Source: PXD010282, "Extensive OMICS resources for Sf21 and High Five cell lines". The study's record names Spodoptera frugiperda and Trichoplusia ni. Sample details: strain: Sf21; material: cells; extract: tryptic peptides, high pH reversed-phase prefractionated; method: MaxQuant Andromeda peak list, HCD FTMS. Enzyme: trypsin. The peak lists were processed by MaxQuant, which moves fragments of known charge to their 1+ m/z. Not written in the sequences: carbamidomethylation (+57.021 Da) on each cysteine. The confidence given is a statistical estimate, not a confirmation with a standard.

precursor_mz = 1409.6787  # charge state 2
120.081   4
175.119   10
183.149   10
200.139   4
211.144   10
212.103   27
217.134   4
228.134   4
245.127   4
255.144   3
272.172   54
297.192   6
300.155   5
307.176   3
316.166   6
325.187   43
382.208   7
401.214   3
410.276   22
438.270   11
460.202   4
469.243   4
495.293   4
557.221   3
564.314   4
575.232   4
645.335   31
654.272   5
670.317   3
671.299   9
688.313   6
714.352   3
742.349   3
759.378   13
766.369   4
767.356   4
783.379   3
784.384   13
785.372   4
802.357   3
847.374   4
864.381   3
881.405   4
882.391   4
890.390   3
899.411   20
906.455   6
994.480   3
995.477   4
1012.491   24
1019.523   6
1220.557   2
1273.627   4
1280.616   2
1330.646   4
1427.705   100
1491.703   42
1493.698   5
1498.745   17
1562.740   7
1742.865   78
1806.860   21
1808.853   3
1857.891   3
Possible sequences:
1. LPNIGSSDLDPFAPGGGGM(ox)LFNPFEPR: moderate, 80%
2. LPNIGSSDDLPFAPGGGGM(ox)LFNPFEPR: very low, 20%
These differ by one swap of neighbours.
Fragment annotation under the best match: 120.081 (imm. F) | 175.119 (y1) | 183.149 (a2) | 200.139 (int NI-CO) | 211.144 (b2) | 212.103 (int PN) | 217.134 (int PF-CO) | 228.134 (int NI) | 245.127 (int PF) | 255.144 (y2-NH3) | 272.172 (y2) | 297.192 (a3) | 307.176 (b3-H2O) | 316.166 (int PFA) | 325.187 (b3) | 382.208 (int PNIG) | 401.214 (y3) | 410.276 (a4) | 438.270 (b4) | 469.243 (int PNIGS) | 495.293 (b5) | 564.314 (b6-H2O) | 645.335 (y5) | 742.349 (y6-NH3) | 759.378 (y6) | 766.369 (b8-H2O) | 767.356 (b8-NH3) | 784.384 (b8) | 994.480 (b10-H2O) | 1012.491 (b10) | 1019.523 (y8) | 1273.627 (y12-CH4SO) | 1280.616 (y11) | 1330.646 (y13-CH4SO) | 1427.705 (y14-CH4SO) | 1491.703 (y14) | 1498.745 (y15-CH4SO) | 1562.740 (y15) | 1742.865 (y17-CH4SO) | 1806.860 (y17) | 1857.891 (y18-CH4SO)